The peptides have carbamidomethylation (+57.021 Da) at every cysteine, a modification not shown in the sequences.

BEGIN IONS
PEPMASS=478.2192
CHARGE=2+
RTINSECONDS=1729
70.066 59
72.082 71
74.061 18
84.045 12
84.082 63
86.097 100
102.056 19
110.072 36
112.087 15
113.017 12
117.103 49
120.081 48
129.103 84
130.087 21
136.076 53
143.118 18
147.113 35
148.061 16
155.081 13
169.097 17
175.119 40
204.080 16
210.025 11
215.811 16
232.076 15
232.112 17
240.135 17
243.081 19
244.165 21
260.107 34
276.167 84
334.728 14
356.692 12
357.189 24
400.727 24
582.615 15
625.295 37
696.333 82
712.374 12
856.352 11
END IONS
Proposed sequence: VCAFSDTR
Est. probability: 0.99
Calculated mass: 954.4229 Da
Share of listed intensity explained: 35%
Backbone bonds with an ion: 4 of 7
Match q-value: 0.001
Protein: Large ribosomal subunit protein eL24-related N-terminal domain-containing protein (Esi_0136_0063, D7FJT2)
Protein's organism: Ectocarpus siliculosus
Precursor neutral mass: 954.424 Da
Order taken from the database: V1-C2, F4-D6
Assigned peaks:
y1 175.119
y2 276.167
y5 625.295
y6 696.333
b2 260.107
a2 232.112
immonium V 72.082
immonium T 74.061
immonium R-NH3 112.087
immonium F 120.081

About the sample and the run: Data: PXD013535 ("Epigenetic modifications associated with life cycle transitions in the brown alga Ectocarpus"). The sample analysed here came from Ectocarpus siliculosus. Histones acid-extracted from isolated nuclei, TCA-precipitated, separated on 14% SDS-PAGE; bands excised and digested with trypsin/LysC (or chymotrypsin, ArgC, elastase); nanoLC-MS/MS on Q Exactive HF-X or TripleTOF 6600, Mascot search. Sample details: strain: Ec32; material: histones from isolated nuclei; extract: acid-extracted histones, SDS-PAGE gel band, protease digest. The digesting enzyme was trypsin. The peptide ions were fragmented by HCD; the mass spectrometer was Q Exactive HF-X.